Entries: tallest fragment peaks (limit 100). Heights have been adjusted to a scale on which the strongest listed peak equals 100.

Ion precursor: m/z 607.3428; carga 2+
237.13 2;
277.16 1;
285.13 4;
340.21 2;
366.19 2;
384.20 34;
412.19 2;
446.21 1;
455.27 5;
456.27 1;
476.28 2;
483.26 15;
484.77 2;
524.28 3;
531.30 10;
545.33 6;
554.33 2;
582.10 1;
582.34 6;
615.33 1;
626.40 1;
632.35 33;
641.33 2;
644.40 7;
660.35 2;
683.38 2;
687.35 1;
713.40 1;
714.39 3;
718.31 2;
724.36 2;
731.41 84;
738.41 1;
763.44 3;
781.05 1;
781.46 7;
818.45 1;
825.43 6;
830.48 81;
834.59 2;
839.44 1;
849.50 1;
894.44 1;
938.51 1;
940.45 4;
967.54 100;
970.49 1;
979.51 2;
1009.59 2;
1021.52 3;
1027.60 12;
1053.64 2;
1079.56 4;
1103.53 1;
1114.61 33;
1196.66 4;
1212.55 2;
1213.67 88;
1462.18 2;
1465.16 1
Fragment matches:
ion	m/z
y4	531.30
y5	632.35
y6	731.41
y7	830.48
y8	967.54
y9	1114.61
b3	384.20
b4	483.26
b5	582.34
b6	683.38
b9	1009.59
y3-H2O	456.27
y5-NH3	615.33
y6-H2O	713.40
y6-NH3	714.39
b3-H2O	366.19
a4	455.27
p	1213.67
internal HV	237.13
internal FH	285.13
Possible peptides:
1. VFHVVTGLRW (prob. 99%)
Precursor error: -4.7 ppm
Explained intensity: 83%
Cleavages seen: 7 of 9
Taxon: Homo sapiens
Measured neutral mass: 1212.671 Da
Order not shown by the fragments: G7-R9

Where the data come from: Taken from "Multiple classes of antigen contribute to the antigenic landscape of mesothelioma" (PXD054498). The biological source of the sample is Homo sapiens. Sample conditions: material: pleural effusion cells; clinical group: epithelioid malignant pleural mesothelioma; extract: HLA class I peptides (W6/32 immunoprecipitation). There was no protease digestion in this experiment. Note that the instrument was Bruker Daltonics timsTOF series.